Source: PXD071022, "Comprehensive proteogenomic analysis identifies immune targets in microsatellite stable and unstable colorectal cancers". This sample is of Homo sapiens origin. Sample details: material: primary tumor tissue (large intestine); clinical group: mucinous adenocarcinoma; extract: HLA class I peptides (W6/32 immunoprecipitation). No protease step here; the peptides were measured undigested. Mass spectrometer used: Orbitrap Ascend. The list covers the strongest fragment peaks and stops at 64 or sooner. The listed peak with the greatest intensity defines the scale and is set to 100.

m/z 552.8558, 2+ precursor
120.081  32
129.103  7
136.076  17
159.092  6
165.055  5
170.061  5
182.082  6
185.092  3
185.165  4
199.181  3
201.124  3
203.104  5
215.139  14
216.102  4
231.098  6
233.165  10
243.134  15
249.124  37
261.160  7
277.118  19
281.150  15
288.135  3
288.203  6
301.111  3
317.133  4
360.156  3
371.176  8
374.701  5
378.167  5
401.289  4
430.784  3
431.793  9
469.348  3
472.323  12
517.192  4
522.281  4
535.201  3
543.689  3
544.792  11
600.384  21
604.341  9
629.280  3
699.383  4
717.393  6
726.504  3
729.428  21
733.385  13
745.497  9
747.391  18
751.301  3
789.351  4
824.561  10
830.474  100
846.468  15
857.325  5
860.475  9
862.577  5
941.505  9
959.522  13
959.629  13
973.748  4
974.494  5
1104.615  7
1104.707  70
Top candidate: IEIKKLVYV
Conf.: 55%
Peak assignments:
ion	m/z
parent	1104.707
Imm-Y	136.076
y2	281.150
b2	243.134
a2	215.139
b7	824.561
y7 2+	431.793
y7	862.577
Looks chimeric with: FETEQALRL/2 at m/z 553.80, with b2 277.118, y2 288.203, b3 378.167, y3 401.289, y4 472.323, y5 600.384, y6 729.428, y7 830.474, y8 959.522